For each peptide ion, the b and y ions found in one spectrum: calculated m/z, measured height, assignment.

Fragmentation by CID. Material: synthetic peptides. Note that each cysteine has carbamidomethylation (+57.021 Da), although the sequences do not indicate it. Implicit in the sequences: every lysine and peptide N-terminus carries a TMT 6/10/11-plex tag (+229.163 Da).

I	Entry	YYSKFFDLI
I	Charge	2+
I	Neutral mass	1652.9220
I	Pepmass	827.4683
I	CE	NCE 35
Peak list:
peak 393.234 20 = b1
peak 500.797 30 = b4(2+)
peak 556.297 10 = b2
peak 574.331 40 = b5(2+)
peak 647.865 60 = b6(2+)
peak 705.379 1000 = b7(2+)
peak 761.921 180 = b8(2+)
peak 1098.640 20 = y7
peak 1261.703 20 = y8

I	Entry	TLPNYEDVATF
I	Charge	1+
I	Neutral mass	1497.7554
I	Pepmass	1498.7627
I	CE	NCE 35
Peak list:
peak 444.302 60 = b2
peak 655.398 50 = b4
peak 818.461 100 = b5
peak 947.504 200 = b6
peak 1055.468 110 = y9
peak 1062.531 1000 = b7
peak 1161.599 620 = b8
peak 1168.552 40 = y10
peak 1232.636 640 = b9
peak 1333.684 340 = b10

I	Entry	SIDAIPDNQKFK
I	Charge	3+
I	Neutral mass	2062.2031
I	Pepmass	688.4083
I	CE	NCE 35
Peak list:
peak 317.202 60 = b1
peak 376.276 60 = y1
peak 430.286 40 = b2
peak 440.805 20 = y3(2+)
peak 504.834 60 = y4(2+)
peak 523.344 100 = y2
peak 545.313 510 = b3
peak 561.855 1000 = y5(2+)
peak 616.350 250 = b4
peak 619.369 10 = y6(2+)
peak 667.895 810 = y7(2+)
peak 724.437 60 = y8(2+)
peak 729.434 350 = b5
peak 759.956 650 = y9(2+)
peak 770.940 100 = b10(2+)
peak 817.469 140 = y10(2+)
peak 844.475 80 = b11(2+)
peak 874.011 90 = y11(2+)
peak 880.602 50 = y3
peak 941.514 390 = b7
peak 1008.661 10 = y4
peak 1055.557 20 = b8
peak 1122.703 20 = y5
peak 1183.616 10 = b9
peak 1237.730 10 = y6
peak 1334.783 80 = y7

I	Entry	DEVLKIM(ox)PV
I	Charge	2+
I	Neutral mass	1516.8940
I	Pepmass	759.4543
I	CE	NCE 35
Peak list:
peak 345.197 70 = b1
peak 362.174 20 = y3
peak 474.240 60 = b2
peak 475.258 10 = y4
peak 522.329 140 = b5(2+)
peak 573.308 50 = b3
peak 578.871 260 = b6(2+)
peak 587.359 20 = y8(2+)
peak 652.388 1000 = b7(2+)
peak 686.392 90 = b4
peak 700.915 200 = b8(2+)
peak 832.516 40 = y5
peak 945.600 40 = y6
peak 1043.650 40 = b5
peak 1044.669 60 = y7
peak 1156.734 80 = b6
peak 1173.711 40 = y8
peak 1303.770 20 = b7

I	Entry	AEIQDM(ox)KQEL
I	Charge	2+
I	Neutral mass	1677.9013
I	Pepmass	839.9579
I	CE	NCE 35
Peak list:
peak 301.207 50 = b1
peak 430.250 200 = b2
peak 543.334 130 = b3
peak 625.337 10 = y8(2+)
peak 645.860 80 = b7(2+)
peak 671.393 140 = b4
peak 689.858 30 = y9(2+)
peak 709.889 260 = b8(2+)
peak 746.461 80 = y4
peak 774.411 690 = b9(2+)
peak 786.419 1000 = b5
peak 893.496 460 = y5
peak 933.455 30 = b6
peak 1008.523 90 = y6
peak 1136.582 120 = y7
peak 1249.666 90 = y8
peak 1290.713 20 = b7
peak 1378.708 50 = y9

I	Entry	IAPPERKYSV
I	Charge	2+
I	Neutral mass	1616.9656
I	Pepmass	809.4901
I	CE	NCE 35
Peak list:
peak 343.254 430 = b1
peak 414.291 600 = b2
peak 441.274 60 = y5(2+)
peak 447.274 10 = b6(2+)
peak 505.795 20 = y6(2+)
peak 511.344 40 = b3
peak 554.322 30 = y7(2+)
peak 602.848 410 = y8(2+)
peak 608.397 40 = b4
peak 625.903 100 = b7(2+)
peak 638.367 290 = y9(2+)
peak 707.435 420 = b8(2+)
peak 725.440 140 = y4
peak 737.440 380 = b5
peak 750.951 460 = b9(2+)
peak 881.541 360 = y5
peak 893.541 50 = b6
peak 1010.583 10 = y6
peak 1107.636 80 = y7
peak 1204.689 1000 = y8
peak 1275.726 590 = y9

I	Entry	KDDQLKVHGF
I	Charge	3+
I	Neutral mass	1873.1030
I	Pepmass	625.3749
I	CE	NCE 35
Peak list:
peak 230.121 76 = y4(2+)
peak 294.218 43 = b1(2+)
peak 351.731 250 = b2(2+)
peak 360.167 130 = y3
peak 408.750 65 = y5(2+)
peak 409.245 1000 = b3(2+)
peak 459.235 54 = y4
peak 465.292 54 = y6(2+)
peak 473.274 261 = b4(2+)
peak 529.816 109 = b5(2+)
peak 587.428 109 = b1
peak 644.348 43 = y9(2+)
peak 702.455 141 = b2
peak 708.445 294 = b6(2+)
peak 757.979 250 = b7(2+)
peak 816.493 87 = y5
peak 817.482 185 = b3
peak 826.509 33 = b8(2+)
peak 855.019 98 = b9(2+)
peak 929.577 33 = y6
peak 945.541 22 = b4
peak 1057.636 163 = y7
peak 1058.625 120 = b5
peak 1172.662 87 = y8

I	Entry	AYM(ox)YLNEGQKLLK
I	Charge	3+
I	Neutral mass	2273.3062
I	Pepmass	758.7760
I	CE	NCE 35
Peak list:
peak 301.207 191 = b1
peak 301.726 34 = y3(2+)
peak 376.276 483 = y1
peak 464.271 146 = b2
peak 480.355 180 = y4(2+)
peak 489.360 382 = y2
peak 544.384 135 = y5(2+)
peak 572.895 1000 = y6(2+)
peak 602.444 315 = y3
peak 611.306 146 = b3
peak 637.416 270 = y7(2+)
peak 694.437 393 = y8(2+)
peak 750.979 191 = y9(2+)
peak 774.369 67 = b4
peak 832.511 303 = y10(2+)
peak 836.942 382 = b10(2+)
peak 887.453 67 = b5
peak 893.484 337 = b11(2+)
peak 906.029 157 = y11(2+)
peak 950.026 449 = b12(2+)
peak 959.702 124 = y4
peak 987.560 427 = y12(2+)
peak 1001.496 79 = b6
peak 1087.760 56 = y5
peak 1130.539 214 = b7
peak 1144.782 79 = y6
peak 1187.560 22 = b8
peak 1273.824 22 = y7
peak 1315.619 34 = b9
peak 1387.867 34 = y8